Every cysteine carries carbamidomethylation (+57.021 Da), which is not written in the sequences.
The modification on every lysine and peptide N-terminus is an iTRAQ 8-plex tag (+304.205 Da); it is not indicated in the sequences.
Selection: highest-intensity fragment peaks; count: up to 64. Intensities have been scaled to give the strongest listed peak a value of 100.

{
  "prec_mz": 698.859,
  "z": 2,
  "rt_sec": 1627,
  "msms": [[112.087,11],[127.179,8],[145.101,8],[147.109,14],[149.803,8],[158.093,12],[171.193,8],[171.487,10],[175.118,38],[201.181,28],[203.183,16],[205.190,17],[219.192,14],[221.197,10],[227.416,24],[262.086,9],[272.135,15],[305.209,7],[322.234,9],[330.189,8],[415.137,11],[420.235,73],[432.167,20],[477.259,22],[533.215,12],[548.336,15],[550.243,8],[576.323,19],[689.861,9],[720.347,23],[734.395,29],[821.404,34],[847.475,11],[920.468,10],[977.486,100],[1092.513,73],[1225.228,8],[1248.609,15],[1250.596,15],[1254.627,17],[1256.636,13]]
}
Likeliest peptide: DGVTGITCNR (tentative) / DGVTGLTCNR (tentative)
Peak identities (best match):
112.09  imm R-NH3
158.09  y1-NH3
175.12  y1
262.09  int TC
272.14  y2-NH3
305.21  intact tag
420.24  b1
432.17  y3-NH3
477.26  b2
533.22  y4-NH3
548.34  a3
550.24  y4
576.32  b3
689.86  p-H2O++
720.35  y6
734.40  b5
821.40  y7
847.48  b6
920.47  y8
977.49  y9

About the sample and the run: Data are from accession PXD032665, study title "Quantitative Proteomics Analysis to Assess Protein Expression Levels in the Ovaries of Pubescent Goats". Organism of origin: Capra hircus. Ovarian proteins extracted, trypsin digested, iTRAQ labelled and pooled; Easy-nLC 1200 C18 nano-LC (60 min gradient) coupled to Orbitrap Exploris 480, nano-ESI positive, data-dependent acquisition with HCD. Sample conditions: strain: Anhui white goat; material: ovary; itraq mix: prepubertal and pubertal ovaries. Proteins were subjected to digestion with trypsin.